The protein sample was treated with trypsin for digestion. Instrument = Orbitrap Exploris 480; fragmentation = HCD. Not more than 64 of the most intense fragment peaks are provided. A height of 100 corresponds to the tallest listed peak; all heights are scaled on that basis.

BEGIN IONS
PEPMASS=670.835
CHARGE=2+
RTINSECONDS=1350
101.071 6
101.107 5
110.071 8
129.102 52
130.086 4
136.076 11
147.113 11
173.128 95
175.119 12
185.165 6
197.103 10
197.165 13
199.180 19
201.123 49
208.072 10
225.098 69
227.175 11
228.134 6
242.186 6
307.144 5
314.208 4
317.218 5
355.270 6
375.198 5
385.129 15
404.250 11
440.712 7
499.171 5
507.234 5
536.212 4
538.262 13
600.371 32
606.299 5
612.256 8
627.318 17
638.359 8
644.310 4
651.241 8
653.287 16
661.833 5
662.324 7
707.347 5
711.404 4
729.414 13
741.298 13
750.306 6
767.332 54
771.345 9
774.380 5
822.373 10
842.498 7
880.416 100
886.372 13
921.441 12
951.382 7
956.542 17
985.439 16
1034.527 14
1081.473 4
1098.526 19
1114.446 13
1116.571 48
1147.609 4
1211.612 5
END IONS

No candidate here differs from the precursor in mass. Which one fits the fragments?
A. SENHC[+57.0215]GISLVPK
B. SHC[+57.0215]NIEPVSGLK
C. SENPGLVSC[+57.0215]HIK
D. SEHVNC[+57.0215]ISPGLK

B fits best. Looking at matched b and y ions, we get 2 for A, 15 for B, 4 for C and 4 for D.

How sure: 99%
Fragment matches: imm(K) (101.107); imm(H) (110.071); y1-H2O (129.102); y1-NH3 (130.086); y1 (147.113); a2 (197.103); b2 (225.098); y3 (317.218); b3 (385.129); y4 (404.250); b4 (499.171); y6 (600.371); b5 (612.256); y11(2+) (627.318); precursor-H2O(2+) (661.833); precursor-NH3(2+) (662.324); y7-H2O (711.404); y7 (729.414); b6 (741.298); y8 (842.498); y9 (956.542); b10 (1081.473); y10 (1116.571)
Further peaks fit a co-eluting peptide: KIIVDTYGGM[+15.9949]AR [z=2] - y1 (175.119); b2 (242.186); b3 (355.270); y5 (507.234); y7 (771.345); y8 (886.372); y9 (985.439); y10 (1098.526); y11 (1211.612)